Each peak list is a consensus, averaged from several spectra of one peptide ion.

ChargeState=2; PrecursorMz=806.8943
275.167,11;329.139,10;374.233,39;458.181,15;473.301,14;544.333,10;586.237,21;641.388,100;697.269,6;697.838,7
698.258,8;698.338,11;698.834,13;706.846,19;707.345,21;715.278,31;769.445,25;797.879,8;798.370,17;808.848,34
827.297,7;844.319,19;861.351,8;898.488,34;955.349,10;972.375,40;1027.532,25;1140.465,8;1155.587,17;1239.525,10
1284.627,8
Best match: AEQEQEEQPAVVQK - confident, 99%
PTMs: none
Explained intensity: 93%
Order taken from the database: A1-E2, Q13-K14
Peaks accounted for: 275.167 is y2, 374.233 is y3, 473.301 is y4, 544.333 is y5, 641.388 is y6, 769.445 is y7, 898.488 is y8, 1027.532 is y9, 1155.587 is y10, 1284.627 is y11, 706.846 is y12 2+, 329.139 is b3, 458.181 is b4, 586.237 is b5, 715.278 is b6, 844.319 is b7, 972.375 is b8, 1140.465 is b10, 1239.525 is b11, 697.838 is y12-H2O 2+, 698.338 is y12-NH3 2+, 697.269 is b6-H2O, 698.258 is b6-NH3, 827.297 is b7-NH3, 955.349 is b8-NH3, 797.879 is parent-H2O 2+, 798.370 is parent-NH3 2+, 698.834 is y12-NH3 2+ iso1, 707.345 is y12 2+ iso1

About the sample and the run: Sample origin: Zea mays. Method used for fragmentation: CID.